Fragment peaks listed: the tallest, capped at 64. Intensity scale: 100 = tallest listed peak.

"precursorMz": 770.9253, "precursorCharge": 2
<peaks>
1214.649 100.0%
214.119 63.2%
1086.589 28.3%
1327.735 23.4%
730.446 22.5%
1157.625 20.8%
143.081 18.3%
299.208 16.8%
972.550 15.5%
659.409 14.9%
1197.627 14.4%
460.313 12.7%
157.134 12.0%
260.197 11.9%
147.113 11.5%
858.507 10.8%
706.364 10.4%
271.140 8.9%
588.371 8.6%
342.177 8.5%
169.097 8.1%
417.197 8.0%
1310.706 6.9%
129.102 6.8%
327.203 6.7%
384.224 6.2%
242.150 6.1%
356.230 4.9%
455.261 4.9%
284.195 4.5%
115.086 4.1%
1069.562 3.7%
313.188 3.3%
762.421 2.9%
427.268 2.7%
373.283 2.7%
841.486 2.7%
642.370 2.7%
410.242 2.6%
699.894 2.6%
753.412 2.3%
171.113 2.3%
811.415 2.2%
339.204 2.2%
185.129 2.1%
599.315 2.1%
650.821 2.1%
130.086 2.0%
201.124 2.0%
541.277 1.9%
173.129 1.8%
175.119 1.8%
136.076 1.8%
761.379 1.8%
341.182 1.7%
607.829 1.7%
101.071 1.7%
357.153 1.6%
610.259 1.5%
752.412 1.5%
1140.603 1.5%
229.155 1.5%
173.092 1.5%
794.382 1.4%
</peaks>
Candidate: AAAIGANNQAAQSILK
Confidence in the match: 99%
Theoretical neutral mass: 1539.8369 Da | Mass error: -0.6 ppm | Explained intensity: 87% | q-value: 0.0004 | Observed mass: 1539.836 Da
Assignments:
<peaks>
1214.649 100.0% [y12]
214.119 63.2% [b3]
1086.589 28.3% [y10]
1327.735 23.4% [y13]
730.446 22.5% [y7]
1157.625 20.8% [y11]
143.081 18.3% [b2]
299.208 16.8% [a4]
972.550 15.5% [y9]
659.409 14.9% [y6]
1197.627 14.4% [y12-17]
460.313 12.7% [y4]
157.134 12.0% [internal AI-28]
260.197 11.9% [y2]
147.113 11.5% [y1]
858.507 10.8% [y8]
706.364 10.4% [n/a]
271.140 8.9% [internal QAA]
588.371 8.6% [y5]
342.177 8.5% [n/a]
169.097 8.1% [n/a]
417.197 8.0% [n/a]
1310.706 6.9% [y13-17]
129.102 6.8% [y1-18]
327.203 6.7% [b4]
384.224 6.2% [b5]
242.150 6.1% [internal AIG]
356.230 4.9% [a5]
455.261 4.9% [b6]
284.195 4.5% [n/a]
115.086 4.1% [a2]
1069.562 3.7% [y10-17]
313.188 3.3% [internal AAIG]
762.421 2.9% [n/a]
427.268 2.7% [a6]
373.283 2.7% [y3]
841.486 2.7% [y8-17]
642.370 2.7% [n/a]
410.242 2.6% [n/a]
699.894 2.6% [y14(2+)]
753.412 2.3% [n/a]
171.113 2.3% [internal IG]
811.415 2.2% [n/a]
339.204 2.2% [n/a]
185.129 2.1% [internal AI]
599.315 2.1% [y12-17(2+)]
650.821 2.1% [n/a]
130.086 2.0% [y1-17]
201.124 2.0% [internal SI]
541.277 1.9% [n/a]
173.129 1.8% [internal SI-28]
175.119 1.8% [n/a]
136.076 1.8% [n/a]
761.379 1.8% [n/a]
341.182 1.7% [n/a]
607.829 1.7% [y12(2+)]
101.071 1.7% [imm. Q]
357.153 1.6% [internal NNQ]
610.259 1.5% [n/a]
752.412 1.5% [n/a]
1140.603 1.5% [y11-17]
229.155 1.5% [n/a]
173.092 1.5% [n/a]
794.382 1.4% [b9-17]
</peaks>

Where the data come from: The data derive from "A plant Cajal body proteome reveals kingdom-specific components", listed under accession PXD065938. In terms of species, the sample is from Nicotiana benthamiana. The sample: material: leaf nuclear fractions and isolated Cajal bodies; extract: fluorescence-activated sorted nuclei and particles, crosslink reversed; method: label-free, Orbitrap Exploris 480, top20 HCD; pooled peak list. For digestion, trypsin was used. Note that fragments of known charge are reported as if singly charged.